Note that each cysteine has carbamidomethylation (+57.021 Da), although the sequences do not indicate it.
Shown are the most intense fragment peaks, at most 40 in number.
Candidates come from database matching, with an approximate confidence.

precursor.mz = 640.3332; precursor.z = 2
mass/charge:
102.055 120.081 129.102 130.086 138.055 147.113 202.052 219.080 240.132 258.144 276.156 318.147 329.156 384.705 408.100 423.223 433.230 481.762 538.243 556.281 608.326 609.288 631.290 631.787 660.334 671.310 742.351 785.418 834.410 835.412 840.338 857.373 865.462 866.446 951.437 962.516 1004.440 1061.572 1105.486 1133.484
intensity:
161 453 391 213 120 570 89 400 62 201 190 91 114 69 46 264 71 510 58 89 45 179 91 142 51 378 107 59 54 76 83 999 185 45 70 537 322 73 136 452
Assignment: AM(+15.99)VPPHINAGTR
Confidence: highly likely
Alternative assignments: -
Mods: oxidation on M2
Intensity explained: 25%
Bonds covered: 4 of 11
Residues whose order the peaks leave open: A1-M2, H6-R12
Matched peaks: y7++ at 384.705 | y8 +P at 865.462 | y8++ at 433.230 | y9 +P at 962.516 | y9++ at 481.762 | y10 +V at 1061.572 | b2 +AM(+15.99) at 219.080 | b3 +V at 318.147 | b6-H2O at 631.290
Probably mixed in: RGDINDADFEK (2+), giving y1 at 147.113 | y2 at 276.156 | b3 at 329.156 | y3 at 423.223 | b5 at 556.281 | y5 at 609.288 | b6 at 671.310 | b8 at 857.373 | y8 at 951.437 | b9 at 1004.440 | b10 at 1133.484

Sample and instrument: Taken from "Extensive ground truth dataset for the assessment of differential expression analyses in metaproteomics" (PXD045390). Protein digestion was performed with trypsin. Instrument: Orbitrap Exploris 480, HCD.